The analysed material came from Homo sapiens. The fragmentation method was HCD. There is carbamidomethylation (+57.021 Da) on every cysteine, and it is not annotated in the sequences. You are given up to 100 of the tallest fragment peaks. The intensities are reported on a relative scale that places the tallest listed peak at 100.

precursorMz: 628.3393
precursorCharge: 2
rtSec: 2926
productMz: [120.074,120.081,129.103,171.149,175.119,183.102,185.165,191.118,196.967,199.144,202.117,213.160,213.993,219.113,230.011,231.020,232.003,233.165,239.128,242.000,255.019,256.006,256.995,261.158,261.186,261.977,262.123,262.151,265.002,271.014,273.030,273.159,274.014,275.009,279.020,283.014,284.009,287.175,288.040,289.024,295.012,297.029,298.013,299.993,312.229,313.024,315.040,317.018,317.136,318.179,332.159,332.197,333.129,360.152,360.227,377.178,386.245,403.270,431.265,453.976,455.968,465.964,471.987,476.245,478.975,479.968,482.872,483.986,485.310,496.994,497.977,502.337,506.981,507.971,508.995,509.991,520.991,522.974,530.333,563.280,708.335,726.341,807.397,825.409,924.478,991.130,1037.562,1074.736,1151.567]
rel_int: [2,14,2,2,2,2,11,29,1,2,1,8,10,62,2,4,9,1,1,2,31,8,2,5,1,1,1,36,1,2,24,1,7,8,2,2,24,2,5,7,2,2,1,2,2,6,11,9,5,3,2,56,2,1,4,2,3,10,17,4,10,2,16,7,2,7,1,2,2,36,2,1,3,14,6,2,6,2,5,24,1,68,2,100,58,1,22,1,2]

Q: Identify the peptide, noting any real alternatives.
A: {"AFLVVYSVDSR": 0.99}

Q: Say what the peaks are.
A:
120.081,immonium F
171.149,int VV-CO
175.119,y(1)
185.165,int LV-CO
191.118,a(2)
199.144,int VV
213.160,int LV
219.113,b(2)
233.165,int FL-CO
261.158,int FL
262.151,y(2)
312.229,int LVV
332.197,b(3)
360.152,y(3)-NH3
360.227,int FLV
377.178,y(3)
403.270,a(4)
431.265,b(4)
476.245,y(4)
502.337,a(5)
530.333,b(5)
563.280,y(5)
708.335,y(6)-H2O
726.341,y(6)
807.397,y(7)-H2O
825.409,y(7)
924.478,y(8)
1037.562,y(9)